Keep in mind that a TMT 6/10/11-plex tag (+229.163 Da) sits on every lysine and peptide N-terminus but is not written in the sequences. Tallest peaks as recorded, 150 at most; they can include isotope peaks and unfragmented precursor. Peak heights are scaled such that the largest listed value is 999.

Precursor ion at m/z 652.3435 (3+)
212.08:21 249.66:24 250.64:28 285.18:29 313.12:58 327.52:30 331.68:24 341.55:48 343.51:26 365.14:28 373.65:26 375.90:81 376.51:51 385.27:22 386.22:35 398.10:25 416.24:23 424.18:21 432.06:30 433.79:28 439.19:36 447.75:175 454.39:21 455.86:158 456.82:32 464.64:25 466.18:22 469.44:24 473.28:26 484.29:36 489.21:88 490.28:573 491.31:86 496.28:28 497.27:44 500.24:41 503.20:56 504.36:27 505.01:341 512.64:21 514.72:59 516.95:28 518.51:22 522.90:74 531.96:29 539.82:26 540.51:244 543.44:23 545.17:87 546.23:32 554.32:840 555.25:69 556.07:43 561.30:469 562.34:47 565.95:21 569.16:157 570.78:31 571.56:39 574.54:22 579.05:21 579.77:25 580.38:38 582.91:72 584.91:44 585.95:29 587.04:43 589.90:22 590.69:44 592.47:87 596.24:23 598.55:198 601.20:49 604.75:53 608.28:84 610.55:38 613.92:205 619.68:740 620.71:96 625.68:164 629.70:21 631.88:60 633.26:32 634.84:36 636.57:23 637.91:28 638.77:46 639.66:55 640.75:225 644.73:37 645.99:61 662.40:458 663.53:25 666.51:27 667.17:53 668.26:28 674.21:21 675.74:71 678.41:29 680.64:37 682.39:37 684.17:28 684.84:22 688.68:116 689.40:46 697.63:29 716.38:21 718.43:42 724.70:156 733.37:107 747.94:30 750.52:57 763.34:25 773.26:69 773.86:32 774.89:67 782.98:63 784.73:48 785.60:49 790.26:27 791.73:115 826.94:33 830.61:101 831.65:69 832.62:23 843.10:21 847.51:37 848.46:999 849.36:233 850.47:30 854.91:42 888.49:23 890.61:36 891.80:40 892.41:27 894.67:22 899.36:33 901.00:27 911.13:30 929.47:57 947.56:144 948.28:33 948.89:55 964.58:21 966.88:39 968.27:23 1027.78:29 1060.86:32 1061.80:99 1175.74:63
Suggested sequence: RNS(ph)LNNVGETANK
Certainty: almost certain, 99%
Could also be: n/a
Calculated monoisotopic mass: 1954.0039 Da | Precursor error: +2.4 ppm | Matched intensity: 49% | Bonds covered: 8 of 12 | Protein's organism: Drosophila melanogaster
Fragment ions:
mz,ion
386.22,b1
447.75,b5^2
455.86,b6-H3PO4^2
490.28,y2
491.31,y2 isotope
500.24,b2
505.01,b6^2
545.17,b7-H2O^2
554.32,b7^2
561.30,y3
562.34,y3 isotope
598.55,b9-H3PO4^2
619.68,prec-H3PO4^3
662.40,y4
663.53,y4 isotope
682.39,b4-H3PO4
733.37,b11^2
848.46,y6
849.36,y6 isotope
947.56,y7

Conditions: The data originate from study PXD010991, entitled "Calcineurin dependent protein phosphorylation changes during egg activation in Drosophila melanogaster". Organism(s): Drosophila melanogaster. The protease here was trypsin. Which instrument? Orbitrap Fusion. The fragment scans are low resolution (about ±0.5 m/z).